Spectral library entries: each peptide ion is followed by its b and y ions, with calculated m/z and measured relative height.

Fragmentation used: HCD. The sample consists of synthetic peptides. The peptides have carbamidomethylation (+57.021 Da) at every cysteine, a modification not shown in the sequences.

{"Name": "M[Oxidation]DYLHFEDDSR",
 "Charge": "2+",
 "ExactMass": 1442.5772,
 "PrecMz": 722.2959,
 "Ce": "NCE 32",
 "ms2": [[175.119, 9.0, "y1+"], [262.151, 100.0, "y2+"], [263.070, 29.0, "b2+"], [377.178, 19.0, "y3+"], [426.133, 41.0, "b3+"], [453.191, 35.0, "y7++"], [492.205, 10.0, "y4+"], [509.733, 7.0, "y8++"], [539.217, 5.0, "b4+"], [591.265, 14.0, "y9++"], [621.247, 21.0, "y5+"], [648.778, 6.0, "y10++"], [676.276, 13.0, "b5+"], [768.316, 64.0, "y6+"], [823.344, 5.0, "b6+"], [905.375, 76.0, "y7+"], [952.387, 1.0, "b7+"], [1018.459, 19.0, "y8+"], [1067.414, 1.0, "b8+"], [1181.522, 5.0, "y9+"], [1182.441, 11.0, "b9+"], [1296.549, 3.0, "y10+"]]}

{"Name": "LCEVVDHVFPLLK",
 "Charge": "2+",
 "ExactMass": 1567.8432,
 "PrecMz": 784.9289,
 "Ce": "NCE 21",
 "ms2": [[147.113, 60.0, "y1+"], [260.197, 26.0, "y2+"], [274.122, 35.0, "b2+"], [403.165, 38.0, "b3+"], [470.334, 100.0, "y4+"], [502.233, 38.0, "b4+"], [598.792, 15.0, "b10++"], [601.301, 23.0, "b5+"], [617.402, 42.0, "y5+"], [648.372, 35.0, "y11++"], [655.334, 20.0, "b11++"], [711.876, 28.0, "b12++"], [716.328, 17.0, "b6+"], [716.471, 11.0, "y6+"], [728.387, 44.0, "y12++"], [853.387, 12.0, "b7+"], [853.529, 25.0, "y7+"], [952.456, 49.0, "b8+"], [968.556, 51.0, "y8+"], [1067.625, 57.0, "y9+"], [1099.524, 100.0, "b9+"], [1166.693, 24.0, "y10+"], [1295.736, 38.0, "y11+"], [1309.661, 25.0, "b11+"], [1422.745, 35.0, "b12+"]]}

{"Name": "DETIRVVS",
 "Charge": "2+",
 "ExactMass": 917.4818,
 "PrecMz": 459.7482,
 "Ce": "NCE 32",
 "ms2": [[106.050, 14.0, "y1+"], [205.118, 4.0, "y2+"], [245.077, 31.0, "b2+"], [308.158, 9.0, "b5++"], [346.124, 5.0, "b3+"], [357.693, 2.0, "b6++"], [460.288, 22.0, "y4+"], [573.372, 31.0, "y5+"], [615.310, 33.0, "b5+"], [674.420, 100.0, "y6+"], [714.378, 28.0, "b6+"], [813.446, 9.0, "b7+"]]}

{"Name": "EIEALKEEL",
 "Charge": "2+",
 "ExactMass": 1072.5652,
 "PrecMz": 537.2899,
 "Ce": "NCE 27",
 "ms2": [[132.102, 74.0, "y1+"], [243.134, 56.0, "b2+"], [518.282, 100.0, "y4+"], [631.366, 61.0, "y5+"], [702.403, 75.0, "y6+"], [813.435, 30.0, "b7+"], [831.446, 97.0, "y7+"]]}

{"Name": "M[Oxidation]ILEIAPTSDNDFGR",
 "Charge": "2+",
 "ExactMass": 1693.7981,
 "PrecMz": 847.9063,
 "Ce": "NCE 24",
 "ms2": [[232.140, 2.0, "y2+"], [261.127, 19.0, "b2+"], [374.211, 27.0, "b3+"], [379.209, 4.0, "y3+"], [503.253, 37.0, "b4+"], [504.723, 2.0, "y9++"], [608.279, 3.0, "y5+"], [616.337, 23.0, "b5+"], [687.375, 23.0, "b6+"], [717.847, 3.0, "y13++"], [723.306, 2.0, "y6+"], [810.338, 3.0, "y7+"], [911.385, 3.0, "y8+"], [1008.438, 100.0, "y9+"], [1079.475, 68.0, "y10+"], [1192.559, 29.0, "y11+"], [1321.602, 24.0, "y12+"], [1434.686, 15.0, "y13+"]]}

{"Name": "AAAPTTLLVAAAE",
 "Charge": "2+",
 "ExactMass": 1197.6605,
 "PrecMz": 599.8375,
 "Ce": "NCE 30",
 "ms2": [[143.081, 47.0, "b2+"], [148.060, 100.0, "y1+"], [214.119, 34.0, "b3+"], [219.098, 93.0, "y2+"], [290.135, 15.0, "y3+"], [361.172, 19.0, "y4+"], [460.240, 7.0, "y5+"], [573.324, 10.0, "y6+"], [626.351, 13.0, "b7+"], [739.435, 29.0, "b8+"], [838.503, 42.0, "b9+"], [909.540, 26.0, "b10+"], [980.578, 8.0, "b11+"]]}

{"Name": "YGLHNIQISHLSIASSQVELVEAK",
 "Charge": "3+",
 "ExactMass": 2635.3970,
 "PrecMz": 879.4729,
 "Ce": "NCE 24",
 "ms2": [[582.301, 22.2, "b10++"], [638.844, 33.3, "b11++"], [682.359, 22.2, "b12++"], [774.420, 22.2, "b14++"], [861.452, 100.0, "b16++"], [1089.579, 11.1, "y10+"], [1160.616, 22.2, "y11+"], [1360.732, 22.2, "y13+"]]}

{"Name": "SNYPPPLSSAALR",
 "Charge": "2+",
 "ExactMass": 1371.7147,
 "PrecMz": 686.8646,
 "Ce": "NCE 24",
 "ms2": [[202.082, 12.0, "b2+"], [365.146, 8.0, "b3+"], [407.743, 1.0, "y8++"], [456.269, 4.0, "y9++"], [462.198, 2.0, "b4+"], [504.795, 100.0, "y10++"], [586.327, 12.0, "y11++"], [814.478, 2.0, "y8+"], [911.531, 12.0, "y9+"], [1008.584, 19.0, "y10+"]]}

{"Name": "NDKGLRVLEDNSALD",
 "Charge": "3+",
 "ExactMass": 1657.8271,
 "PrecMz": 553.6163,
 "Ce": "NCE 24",
 "ms2": [[134.045, 19.0, "y1+"], [230.077, 2.0, "b2+"], [247.129, 24.0, "y2+"], [513.291, 1.0, "b9++"], [570.804, 3.0, "b10++"], [627.826, 10.0, "b11++"], [651.338, 2.0, "y12++"], [671.341, 40.0, "b12++"], [706.860, 100.0, "b13++"], [763.402, 14.0, "b14++"]]}

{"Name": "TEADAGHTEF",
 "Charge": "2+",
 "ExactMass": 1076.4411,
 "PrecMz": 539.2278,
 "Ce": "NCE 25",
 "ms2": [[166.086, 9.0, "y1+"], [231.098, 72.0, "b2+"], [302.135, 9.0, "b3+"], [417.162, 4.0, "b4+"], [424.183, 3.0, "y8++"], [456.688, 6.0, "b9++"], [488.199, 1.0, "b5+"], [488.704, 1.0, "y9++"], [533.235, 2.0, "y4+"], [590.257, 8.0, "y5+"], [661.294, 15.0, "y6+"], [682.279, 11.0, "b7+"], [776.321, 22.0, "y7+"], [783.327, 2.0, "b8+"], [847.358, 100.0, "y8+"], [912.369, 8.0, "b9+"], [976.401, 5.0, "y9+"]]}

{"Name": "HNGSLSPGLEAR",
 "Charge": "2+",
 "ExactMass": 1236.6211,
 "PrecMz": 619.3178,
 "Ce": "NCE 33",
 "ms2": [[175.119, 22.0, "y1+"], [246.156, 29.0, "y2+"], [252.109, 66.0, "b2+"], [309.131, 5.0, "b3+"], [375.199, 2.0, "y3+"], [396.163, 8.0, "b4+"], [509.247, 6.0, "b5+"], [545.304, 3.0, "y5+"], [596.279, 9.0, "b6+"], [642.357, 54.0, "y6+"], [729.389, 40.0, "y7+"], [842.473, 21.0, "y8+"], [929.505, 18.0, "y9+"], [986.527, 100.0, "y10+"], [992.480, 2.0, "b10+"], [1100.569, 92.0, "y11+"]]}